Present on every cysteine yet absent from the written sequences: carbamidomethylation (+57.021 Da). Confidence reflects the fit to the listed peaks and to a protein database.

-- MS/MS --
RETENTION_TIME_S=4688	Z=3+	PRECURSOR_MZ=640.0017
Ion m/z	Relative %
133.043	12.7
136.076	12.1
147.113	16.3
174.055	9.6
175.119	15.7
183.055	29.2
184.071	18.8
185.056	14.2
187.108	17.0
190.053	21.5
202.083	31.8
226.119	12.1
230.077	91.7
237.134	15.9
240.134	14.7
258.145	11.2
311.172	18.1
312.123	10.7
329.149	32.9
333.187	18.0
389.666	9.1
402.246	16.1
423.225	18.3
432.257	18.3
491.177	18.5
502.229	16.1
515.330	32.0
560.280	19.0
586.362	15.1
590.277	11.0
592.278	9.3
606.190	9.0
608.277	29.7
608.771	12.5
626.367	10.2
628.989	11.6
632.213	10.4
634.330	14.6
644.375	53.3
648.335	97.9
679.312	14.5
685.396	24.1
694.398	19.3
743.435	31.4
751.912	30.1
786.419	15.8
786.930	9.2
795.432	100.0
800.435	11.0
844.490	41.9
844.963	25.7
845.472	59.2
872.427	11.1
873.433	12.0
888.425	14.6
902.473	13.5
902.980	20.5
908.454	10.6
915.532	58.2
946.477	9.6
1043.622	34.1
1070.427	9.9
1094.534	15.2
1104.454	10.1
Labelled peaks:
- 175.12: y(1) +R
- 402.25: y(3) +LN
- 515.33: y(4) +L
- 644.38: y(5) +E
- 694.40: y(12)++
- 751.91: y(13)++ +D
- 795.43: y(14)++ +S
- 844.96: y(15)++ +V
- 902.47: y(16)++ +D
- 230.08: b(2) +ND
- 329.15: b(3) +V
- 626.37: y(5)-H2O
- 685.40: y(12)-H2O++
- 786.42: y(14)-H2O++
- 312.12: b(3)-NH3
- 202.08: a(2)
- 634.33: p-NH3+++
- 902.98: y(16)++ M+1
Sequence: NDVSDSDKKATIELLNR (confidence 0.99)
Modifications: none
Molecular formula: C79H136N24O31
Monoisotopic mass: 1916.9803 Da
Mass error: +1.5 ppm
Intensity explained: 38%
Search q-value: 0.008
Order taken from the database: S6-I12, L15-N16

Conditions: The protease used was trypsin. Spectra were acquired by HCD fragmentation; the instrument was Q Exactive.